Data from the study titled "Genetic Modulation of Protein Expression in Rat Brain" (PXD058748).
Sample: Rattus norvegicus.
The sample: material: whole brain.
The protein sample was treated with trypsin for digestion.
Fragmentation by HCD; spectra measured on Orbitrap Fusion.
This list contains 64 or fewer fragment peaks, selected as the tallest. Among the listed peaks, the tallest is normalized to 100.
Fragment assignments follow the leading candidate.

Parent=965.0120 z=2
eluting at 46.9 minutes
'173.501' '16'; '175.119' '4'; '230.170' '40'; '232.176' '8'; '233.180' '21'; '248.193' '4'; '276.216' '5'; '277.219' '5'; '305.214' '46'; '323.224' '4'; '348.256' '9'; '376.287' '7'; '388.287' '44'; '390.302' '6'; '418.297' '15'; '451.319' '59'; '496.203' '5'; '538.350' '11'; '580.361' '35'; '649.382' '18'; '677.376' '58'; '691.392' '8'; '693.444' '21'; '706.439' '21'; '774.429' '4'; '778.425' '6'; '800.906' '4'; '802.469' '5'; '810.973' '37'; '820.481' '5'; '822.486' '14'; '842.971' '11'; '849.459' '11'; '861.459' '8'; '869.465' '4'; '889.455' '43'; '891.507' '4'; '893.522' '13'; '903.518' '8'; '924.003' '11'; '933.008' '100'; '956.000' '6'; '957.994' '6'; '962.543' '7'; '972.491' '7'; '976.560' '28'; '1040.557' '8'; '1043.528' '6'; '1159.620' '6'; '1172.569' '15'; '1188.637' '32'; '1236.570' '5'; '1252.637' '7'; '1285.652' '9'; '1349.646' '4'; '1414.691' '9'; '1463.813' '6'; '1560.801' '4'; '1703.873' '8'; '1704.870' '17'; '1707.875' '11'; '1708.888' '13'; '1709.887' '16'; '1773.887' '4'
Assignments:
451.319  y1 +K[TMTpro]
580.361  y2 +E
693.444  y3 +I
822.486  y4 +E
893.522  y5 +A
1040.557  y6 +M[Oxidation]
1252.637  y8 +PD
842.971  y9^2 +K[TMTpro]
677.376  b3 +[Acetyl]-SDK[TMTpro]
774.429  b4 +P
889.455  b5 +D
1236.570  b8 +M[Oxidation]AE
1349.646  b9 +I
976.560  y6-CH4SO
1188.637  y8-CH4SO
810.973  y9-CH4SO^2
972.491  b6-CH4SO
1043.528  b7-CH4SO
1172.569  b8-CH4SO
1285.652  b9-CH4SO
1414.691  b10-CH4SO
649.382  a3
861.459  a5
933.008  parent-CH4SO^2
956.000  parent-H2O^2
305.214  whole tag
Rank 1: [Acetyl]-SDK[TMTpro]PDM[Oxidation]AEIEK[TMTpro], probability 99%
Precursor mass error: +1.9 ppm; Intensity explained: 61%; Backbone bonds with an ion: 9 of 10; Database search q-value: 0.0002; From protein: Thymosin beta-4 (Tmsb4x, P62329); Neutral mass: 1928.009 Da; Order not shown by the fragments: S1-D2